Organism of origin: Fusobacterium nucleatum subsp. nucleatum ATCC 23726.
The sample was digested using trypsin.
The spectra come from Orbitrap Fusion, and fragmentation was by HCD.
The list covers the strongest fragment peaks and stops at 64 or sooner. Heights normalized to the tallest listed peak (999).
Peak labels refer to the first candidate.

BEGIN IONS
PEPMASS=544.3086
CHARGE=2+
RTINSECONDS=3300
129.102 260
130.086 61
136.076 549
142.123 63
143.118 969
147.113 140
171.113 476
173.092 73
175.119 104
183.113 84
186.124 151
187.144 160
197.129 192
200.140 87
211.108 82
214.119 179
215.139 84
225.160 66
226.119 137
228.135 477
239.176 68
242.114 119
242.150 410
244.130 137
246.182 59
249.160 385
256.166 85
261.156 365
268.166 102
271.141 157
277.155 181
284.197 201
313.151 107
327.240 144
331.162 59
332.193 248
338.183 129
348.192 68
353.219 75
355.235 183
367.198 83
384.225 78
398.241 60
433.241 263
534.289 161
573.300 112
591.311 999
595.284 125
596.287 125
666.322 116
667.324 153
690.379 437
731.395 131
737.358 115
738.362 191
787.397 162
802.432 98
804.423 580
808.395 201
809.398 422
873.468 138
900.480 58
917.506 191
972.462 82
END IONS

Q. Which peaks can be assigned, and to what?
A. 147.11 = y1 +K, 261.16 = y2 +N, 332.19 = y3 +A, 433.24 = y4 +T, 534.29 = y5 +T, 591.31 = y6 +G, 690.38 = y7 +V, 804.42 = y8 +N, 917.51 = y9 +I, 171.11 = b2 +GI, 284.20 = b3 +I, 398.24 = b4 +N, 129.10 = y1-H2O, 130.09 = y1-NH3, 244.13 = y2-NH3, 573.30 = y6-H2O, 787.40 = y8-NH3, 900.48 = y9-NH3, 143.12 = a2, 173.09 = internal-TA, 186.12 = internal-NV-CO, 200.14 = internal-IN-CO, 214.12 = internal-NV, 228.14 = internal-IN, 271.14 = internal-NVG, 331.16 = internal-GTTA, 384.23 = internal-INVG

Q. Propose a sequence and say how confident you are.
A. GIINVGTTANK (prob. 99%)
Probable co-eluting peptide: LYAAAGAEYR (2+, m/z 542.78): 175.12 = y1, 277.16 = b2, 338.18 = y2, 348.19 = b3, 595.28 = y5, 666.32 = y6, 737.36 = y7, 808.40 = y8